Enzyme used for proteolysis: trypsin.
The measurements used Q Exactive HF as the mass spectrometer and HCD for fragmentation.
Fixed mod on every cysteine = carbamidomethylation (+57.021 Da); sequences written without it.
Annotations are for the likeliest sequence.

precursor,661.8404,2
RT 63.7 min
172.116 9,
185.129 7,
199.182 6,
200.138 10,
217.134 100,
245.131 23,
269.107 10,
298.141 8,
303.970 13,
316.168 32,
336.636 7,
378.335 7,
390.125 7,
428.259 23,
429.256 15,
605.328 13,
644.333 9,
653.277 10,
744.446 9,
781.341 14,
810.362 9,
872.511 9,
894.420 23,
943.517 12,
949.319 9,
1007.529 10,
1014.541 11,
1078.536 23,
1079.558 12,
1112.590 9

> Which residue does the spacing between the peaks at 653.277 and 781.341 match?
Measured gap 128.064 versus residue mass 128.059: a match to glutamine (Q).

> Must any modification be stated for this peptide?
Yes; oxidation on M7.

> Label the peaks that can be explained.
653.277  y5
781.341  y6 +Q
894.420  y7 +I
1078.536  y9 +AL
245.131  b2 +ML
316.168  b3 +A
429.256  b4 +L
1014.541  y9-CH4SO
217.134  a2
185.129  int(LA)

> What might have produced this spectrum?
MLALIQM(+15.99)ETEK 99%

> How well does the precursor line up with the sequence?
The m/z calculates to 661.8384, so the error is +3.1 ppm.

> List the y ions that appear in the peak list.
y5, y6, y7 and y9.

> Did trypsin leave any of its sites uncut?
No.